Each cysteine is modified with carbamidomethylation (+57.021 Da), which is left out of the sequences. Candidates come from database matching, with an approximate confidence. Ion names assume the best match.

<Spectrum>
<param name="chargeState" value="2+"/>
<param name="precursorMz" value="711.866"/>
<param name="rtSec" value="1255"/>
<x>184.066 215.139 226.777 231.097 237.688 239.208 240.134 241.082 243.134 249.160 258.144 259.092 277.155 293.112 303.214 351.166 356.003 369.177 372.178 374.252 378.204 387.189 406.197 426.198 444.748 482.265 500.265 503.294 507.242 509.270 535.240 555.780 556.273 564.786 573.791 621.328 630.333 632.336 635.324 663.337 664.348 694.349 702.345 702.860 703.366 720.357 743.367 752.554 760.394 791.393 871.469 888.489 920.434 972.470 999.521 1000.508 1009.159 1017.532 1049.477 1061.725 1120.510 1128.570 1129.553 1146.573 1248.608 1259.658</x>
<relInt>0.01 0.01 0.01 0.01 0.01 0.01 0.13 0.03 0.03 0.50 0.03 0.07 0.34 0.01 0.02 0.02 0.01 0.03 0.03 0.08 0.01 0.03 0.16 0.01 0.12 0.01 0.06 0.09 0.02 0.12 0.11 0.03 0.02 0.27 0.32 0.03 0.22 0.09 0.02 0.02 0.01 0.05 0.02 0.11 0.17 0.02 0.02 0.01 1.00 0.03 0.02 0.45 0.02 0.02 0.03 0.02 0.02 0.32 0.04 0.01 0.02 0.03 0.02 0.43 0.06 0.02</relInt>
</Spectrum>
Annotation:
215.139,LE-CO internal
231.097,EE-CO internal
240.134,EK-H2O internal
241.082,EE-H2O internal
243.134,LE internal
249.160,a2
258.144,EK internal
259.092,EE internal
277.155,b2
303.214,y2
369.177,EEK-H2O internal
372.178,LEE internal
374.252,y3
378.204,a3
387.189,EEK internal
406.197,b3
444.748,y8++
500.265,y9-H2O++
503.294,y4
507.242,a4
509.270,y9++
535.240,b4
564.786,y10-H2O++
573.791,y10++
621.328,y11-H2O++
630.333,y11++
632.336,y5
663.337,b5
702.345,b6-H2O
702.860,precursor-H2O++
703.366,precursor-H2O++ isotope
720.357,b6
743.367,y7-NH3
760.394,y7
791.393,b7
871.469,y8-NH3
888.489,y8
920.434,b8
999.521,y9-H2O
1000.508,y9-NH3
1017.532,y9
1049.477,b9
1120.510,b10
1128.570,y10-H2O
1129.553,y10-NH3
1146.573,y10
1248.608,b11
1259.658,y11
Peptide call: YLEEKGAEEAKR - 0.99
PTMs: none | Molecular formula: C61H99N17O22 | Monoisotopic mass: 1421.7151 Da | Matched intensity: 95% | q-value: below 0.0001 | Protein match: NADH-ubiquinone oxidoreductase-like protein (CTHT_0063510, G0SEF0) | Residues: 140-151 | Organism: Chaetomium thermophilum | Residues whose order the peaks leave open: none

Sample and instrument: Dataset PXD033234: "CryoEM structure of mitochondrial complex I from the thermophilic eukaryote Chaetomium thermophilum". Taxonomy: Thermochaetoides thermophila. Sample details: material: purified mitochondrial complex I. Protease: trypsin. Instrument = Orbitrap Fusion Lumos; fragmentation = HCD.